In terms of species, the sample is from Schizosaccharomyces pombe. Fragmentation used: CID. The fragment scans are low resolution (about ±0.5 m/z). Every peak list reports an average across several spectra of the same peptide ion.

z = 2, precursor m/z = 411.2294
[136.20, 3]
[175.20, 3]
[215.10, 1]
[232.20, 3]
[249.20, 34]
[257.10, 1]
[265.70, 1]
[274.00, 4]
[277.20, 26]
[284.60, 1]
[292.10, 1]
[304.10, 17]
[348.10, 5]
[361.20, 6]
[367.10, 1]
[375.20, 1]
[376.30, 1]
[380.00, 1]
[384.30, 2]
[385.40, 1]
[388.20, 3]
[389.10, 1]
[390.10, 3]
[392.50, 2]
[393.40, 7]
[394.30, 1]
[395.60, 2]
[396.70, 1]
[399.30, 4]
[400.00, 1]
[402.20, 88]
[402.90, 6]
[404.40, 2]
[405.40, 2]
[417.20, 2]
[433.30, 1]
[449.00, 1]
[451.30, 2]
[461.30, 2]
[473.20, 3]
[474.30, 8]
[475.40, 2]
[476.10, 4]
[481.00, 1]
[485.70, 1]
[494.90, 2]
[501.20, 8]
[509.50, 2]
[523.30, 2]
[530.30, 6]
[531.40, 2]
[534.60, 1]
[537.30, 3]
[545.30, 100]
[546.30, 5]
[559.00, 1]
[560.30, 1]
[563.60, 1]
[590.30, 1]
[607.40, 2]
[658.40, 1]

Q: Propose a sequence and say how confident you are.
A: YIALEGR
Assignment confidence: high

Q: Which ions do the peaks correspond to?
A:
* 545.30 = y5+
* 402.20 = precursor-H2O++
* 249.20 = a2+
* 277.20 = b2+
* 474.30 = y4+
* 361.20 = y3+
* 348.10 = b3+
* 546.30 = y5+ isotope
* 232.20 = y2+
* 175.20 = y1+
* 475.40 = y4+ isotope

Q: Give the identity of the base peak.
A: That peak, m/z 545.30, is y5+: the last 5 residues (ALEGR), charge 1+.

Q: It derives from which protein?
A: Probable U3 small nucleolar RNA-associated protein 18 (SPBC29A3.06, P78750), residues 322 to 328.

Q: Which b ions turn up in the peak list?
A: b2 and b3.

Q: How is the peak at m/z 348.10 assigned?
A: You are looking at b3+ at m/z 348.10, which corresponds to the first 3 residues (YIA), charge 1+.